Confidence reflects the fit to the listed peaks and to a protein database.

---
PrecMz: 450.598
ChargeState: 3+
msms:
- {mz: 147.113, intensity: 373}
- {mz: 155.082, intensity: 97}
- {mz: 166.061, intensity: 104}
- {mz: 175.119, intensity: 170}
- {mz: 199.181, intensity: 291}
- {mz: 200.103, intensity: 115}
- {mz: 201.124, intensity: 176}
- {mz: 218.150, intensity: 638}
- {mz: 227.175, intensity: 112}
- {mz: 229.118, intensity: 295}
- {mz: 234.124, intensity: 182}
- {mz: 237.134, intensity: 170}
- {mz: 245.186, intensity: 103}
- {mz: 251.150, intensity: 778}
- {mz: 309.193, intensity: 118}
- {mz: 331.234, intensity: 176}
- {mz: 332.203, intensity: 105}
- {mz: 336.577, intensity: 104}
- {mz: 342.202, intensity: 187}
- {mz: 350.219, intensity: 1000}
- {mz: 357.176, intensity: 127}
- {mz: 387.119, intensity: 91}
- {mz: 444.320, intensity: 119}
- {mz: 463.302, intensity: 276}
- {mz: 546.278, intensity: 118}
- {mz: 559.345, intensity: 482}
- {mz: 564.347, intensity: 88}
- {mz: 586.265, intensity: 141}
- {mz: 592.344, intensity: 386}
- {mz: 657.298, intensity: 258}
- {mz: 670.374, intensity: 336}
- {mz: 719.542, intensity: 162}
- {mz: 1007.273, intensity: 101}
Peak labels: 350.22 is b3, 251.15 is b2, 218.15 is y2, 559.35 is y5, 592.34 is b5, 147.11 is y1, 670.37 is y6-NH3, 229.12 is int(DL), 199.18 is int(LI-CO), 463.30 is b4, 342.20 is int(VLE), 331.23 is y3, 201.12 is y2-NH3, 237.13 is int(HV), 357.18 is int(QDL), 444.32 is y4, 200.10 is int(AQ), 227.18 is int(LI), 332.20 is b3-H2O, 564.35 is a5
Interpretation: IHVLEAQDLIAK (0.99)
Elemental formula: C61H104N16O18
Explained intensity: 78%
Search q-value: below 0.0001
Neutral mass: 1348.772 Da

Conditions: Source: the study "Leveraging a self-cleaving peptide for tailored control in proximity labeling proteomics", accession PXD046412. Sample from Homo sapiens. Recorded for this sample: material: cells; extract: streptavidin pull-down of biotinylated proteins. Protein digestion was performed with trypsin. Measurements were performed with Q Exactive HF as the instrument. Note that fragments of known charge are reported as if singly charged.